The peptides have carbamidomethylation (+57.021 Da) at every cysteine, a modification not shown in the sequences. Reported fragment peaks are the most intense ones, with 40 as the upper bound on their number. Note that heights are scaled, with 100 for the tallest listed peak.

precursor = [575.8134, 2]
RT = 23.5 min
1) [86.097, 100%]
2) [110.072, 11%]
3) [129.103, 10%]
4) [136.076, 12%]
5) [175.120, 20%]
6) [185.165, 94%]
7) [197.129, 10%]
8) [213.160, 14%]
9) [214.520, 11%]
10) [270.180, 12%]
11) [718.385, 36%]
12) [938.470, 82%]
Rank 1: LVGYSTQQVR - fairly confident
PTMs: none
Calculated monoisotopic mass: 1149.6142 Da
Precursor mass error: -1.7 ppm
Intensity explained: 90%
Cleavages seen: 4 of 9
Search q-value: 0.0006
Measured neutral mass: 1149.612 Da
Order not fixed by the main ion series: L1-V2, S5-V9
Assigned peaks: Imm-L/I at 86.097; Imm-Y at 136.076; y1 at 175.120; a2 at 185.165; b2 at 213.160; b3 at 270.180; y6 at 718.385; y8 at 938.470

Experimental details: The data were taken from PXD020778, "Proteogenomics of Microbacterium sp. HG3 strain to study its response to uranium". The sample was sourced from Microbacterium sp. Recorded for this sample: strain: HG3. Protein cleavage by trypsin. Instrument: Q Exactive HF.